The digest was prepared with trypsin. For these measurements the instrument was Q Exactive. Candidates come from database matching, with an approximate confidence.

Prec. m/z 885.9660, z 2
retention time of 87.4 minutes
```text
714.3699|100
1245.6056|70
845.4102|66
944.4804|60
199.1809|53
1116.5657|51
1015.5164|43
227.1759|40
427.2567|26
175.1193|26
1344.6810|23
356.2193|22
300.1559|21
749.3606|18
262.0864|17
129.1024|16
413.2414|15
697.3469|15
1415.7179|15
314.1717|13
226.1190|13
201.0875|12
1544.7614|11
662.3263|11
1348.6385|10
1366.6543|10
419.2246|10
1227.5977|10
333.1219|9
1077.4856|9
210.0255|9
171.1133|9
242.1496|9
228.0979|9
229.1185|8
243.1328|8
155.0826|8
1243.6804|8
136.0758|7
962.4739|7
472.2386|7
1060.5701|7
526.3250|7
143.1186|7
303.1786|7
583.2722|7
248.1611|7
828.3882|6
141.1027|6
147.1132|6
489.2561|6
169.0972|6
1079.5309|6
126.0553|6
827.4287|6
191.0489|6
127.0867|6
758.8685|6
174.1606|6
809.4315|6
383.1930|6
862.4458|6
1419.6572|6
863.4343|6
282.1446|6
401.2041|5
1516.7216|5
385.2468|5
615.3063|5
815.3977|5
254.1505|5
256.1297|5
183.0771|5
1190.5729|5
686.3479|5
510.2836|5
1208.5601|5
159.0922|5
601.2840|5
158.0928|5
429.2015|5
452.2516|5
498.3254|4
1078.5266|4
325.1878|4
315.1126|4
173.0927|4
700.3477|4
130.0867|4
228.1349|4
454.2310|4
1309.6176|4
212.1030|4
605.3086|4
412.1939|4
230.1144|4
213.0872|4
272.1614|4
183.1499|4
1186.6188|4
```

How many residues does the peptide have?
15 residues long.

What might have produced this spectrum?
LIEAVETAVMPQWQR (confidence 99%)

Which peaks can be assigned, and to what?
143.1186 is AV-CO internal, 155.0826 is TA-H2O internal, 158.0928 is y1-NH3, 159.0922 is imm. W, 171.1133 is AV internal, 173.0927 is TA internal, 175.1193 is y1, 183.0771 is EA-H2O internal, 199.1809 is a2, 201.0875 is EA internal, 226.1190 is PQ internal, 227.1759 is b2, 229.1185 is VE internal, 243.1328 is IE internal, 254.1505 is TAV-H2O internal, 272.1614 is TAV internal, 282.1446 is EAV-H2O internal, 300.1559 is EAV internal, 303.1786 is y2, 314.1717 is IEA internal, 356.2193 is b3, 401.2041 is AVET internal, 413.2414 is IEAV internal, 427.2567 is b4, 429.2015 is EAVE internal, 489.2561 is y3, 526.3250 is b5, 697.3469 is y5-NH3, 714.3699 is y5, 828.3882 is y6-NH3, 845.4102 is y6, 944.4804 is y7, 1015.5164 is y8, 1116.5657 is y9, 1227.5977 is y10-H2O, 1245.6056 is y10, 1344.6810 is y11, 1415.7179 is y12, 1544.7614 is y13

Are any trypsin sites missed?
No site was missed.

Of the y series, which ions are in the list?
y1, y2, y3, y5, y6, y7, y8, y9, y10, y11, y12 and y13.

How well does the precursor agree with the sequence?
We calculate m/z 885.9640, so the error is +2.3 ppm.

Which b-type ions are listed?
b2, b3, b4 and b5.